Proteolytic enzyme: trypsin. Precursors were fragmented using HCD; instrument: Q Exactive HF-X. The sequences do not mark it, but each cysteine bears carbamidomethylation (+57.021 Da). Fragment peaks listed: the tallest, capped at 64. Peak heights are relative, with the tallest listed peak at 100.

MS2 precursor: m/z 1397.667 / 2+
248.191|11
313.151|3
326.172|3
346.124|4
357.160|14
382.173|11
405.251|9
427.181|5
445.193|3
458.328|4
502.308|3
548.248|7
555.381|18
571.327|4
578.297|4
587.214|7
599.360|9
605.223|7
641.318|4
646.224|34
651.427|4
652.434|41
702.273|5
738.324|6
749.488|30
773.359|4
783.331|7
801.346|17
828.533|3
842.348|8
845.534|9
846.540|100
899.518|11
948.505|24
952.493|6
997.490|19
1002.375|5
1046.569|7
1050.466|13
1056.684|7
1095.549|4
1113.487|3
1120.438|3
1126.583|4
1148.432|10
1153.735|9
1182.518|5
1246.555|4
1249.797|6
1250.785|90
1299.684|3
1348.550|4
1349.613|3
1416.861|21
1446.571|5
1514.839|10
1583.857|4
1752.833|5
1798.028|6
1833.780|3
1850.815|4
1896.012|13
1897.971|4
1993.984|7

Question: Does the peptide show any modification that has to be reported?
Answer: Yes, the following: phosphorylation on S11, phosphorylation on S13 and a SILAC label on K25.

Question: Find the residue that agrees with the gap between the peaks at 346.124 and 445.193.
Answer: Gap of 99.069 observed, consistent with residue mass 99.068 for valine (V).

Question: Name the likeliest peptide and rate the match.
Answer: ESEVCPVPTNS(ph)PS(ph)PPPLPPPPPLPK(+4)
How sure: high

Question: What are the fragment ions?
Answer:
248.191	y2
458.328	y4
555.381	y5
652.434	y6
749.488	y7
846.540	y8
1056.684	y10
1153.735	y11
1250.785	y12
1514.839	y14
1993.984	y18
997.490	y18++
1095.549	y20++
346.124	b3
445.193	b4
605.223	b5
702.273	b6
801.346	b7
1113.487	b10
1416.861	y14-H3PO4
1583.857	y15-H3PO4
1896.012	y18-H3PO4
948.505	y18-H3PO4++
1046.569	y20-H3PO4++
1126.583	y21-H3PO4++
427.181	b4-H2O
587.214	b5-H2O
783.331	b7-H2O
1182.518	b11-H3PO4
1446.571	b13-H3PO4
1850.815	b17-H3PO4
313.151	PTN internal
357.160	VCP internal
405.251	PPPL internal
599.360	PPPLPP internal

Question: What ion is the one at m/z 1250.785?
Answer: The ion observed at m/z 1250.785 is y12. It represents the last 12 residues (PPPLPPPPPLPK), charge 1+.